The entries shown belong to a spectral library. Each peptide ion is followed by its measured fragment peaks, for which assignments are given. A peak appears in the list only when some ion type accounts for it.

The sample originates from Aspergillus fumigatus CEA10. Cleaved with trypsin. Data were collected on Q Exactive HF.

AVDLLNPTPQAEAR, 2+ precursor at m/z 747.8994
143.118 ... 26% (a2)
158.093 ... 3% (y1-NH3)
171.113 ... 27% (b2)
175.120 ... 19% (y1)
199.108 ... 5% (int PT)
201.123 ... 21% (int DL-CO)
215.103 ... 5% (int VD)
226.119 ... 6% (int PQ)
228.135 ... 6% (int LN)
229.118 ... 16% (int DL)
246.155 ... 13% (y2)
286.140 ... 92% (b3)
328.186 ... 4% (int VDL)
342.203 ... 9% (int DLL)
371.228 ... 20% (a4)
399.225 ... 23% (b4)
426.197 ... 4% (int PQAE)
446.233 ... 5% (y4)
654.323 ... 6% (y6-NH3)
671.344 ... 28% (y6)
772.399 ... 6% (y7)
851.437 ... 5% (y8-H2O)
852.421 ... 5% (y8-NH3)
869.448 ... 100% (y8)
966.457 ... 5% (y9-NH3)
983.493 ... 51% (y9)
1096.573 ... 15% (y10)
Probability: 99%

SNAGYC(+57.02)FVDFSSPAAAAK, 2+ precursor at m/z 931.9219
120.081 ... 33% (Imm-F)
129.103 ... 25% (y1-H2O)
133.043 ... 34% (Imm-C(cam))
136.076 ... 94% (Imm-Y)
202.082 ... 55% (b2)
240.133 ... 44% (int PAA)
273.119 ... 20% (b3)
289.188 ... 29% (y3)
311.172 ... 29% (int PAAA)
313.116 ... 26% (b4-NH3)
360.224 ... 38% (y4)
528.320 ... 100% (y6)
615.345 ... 37% (y7)
849.447 ... 34% (y9)
964.479 ... 41% (y10)
1063.544 ... 47% (y11)
Probability: 99%

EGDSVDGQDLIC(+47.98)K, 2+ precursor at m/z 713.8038
129.103 ... 6% (y1-H2O)
130.087 ... 20% (y1-NH3)
147.113 ... 40% (y1)
159.113 ... 6% (int SV-CO)
169.061 ... 14% (b2-H2O)
173.056 ... 3% (int GD)
175.072 ... 7% (int DS-CO)
185.056 ... 5% (int DS-H2O)
186.088 ... 2% (int GQ)
187.072 ... 3% (b2)
187.108 ... 3% (int SV)
201.123 ... 4% (int DL-CO)
203.067 ... 7% (int DS)
229.119 ... 6% (int DL)
242.078 ... 3% (int GDS-H2O)
260.088 ... 3% (int GDS)
280.096 ... 3% (y2-H2O)
284.088 ... 20% (b3-H2O)
298.107 ... 100% (y2)
301.115 ... 10% (int DGQ)
302.099 ... 6% (b3)
342.202 ... 4% (int DLI)
371.120 ... 24% (b4-H2O)
389.131 ... 4% (b4)
411.191 ... 30% (y3)
414.200 ... 5% (int GQDL)
416.142 ... 10% (int DGQD)
470.190 ... 6% (b5-H2O)
524.275 ... 13% (y4)
585.216 ... 3% (b6-H2O)
639.302 ... 10% (y5)
824.377 ... 3% (y7)
939.406 ... 2% (y8)
Probability: 90%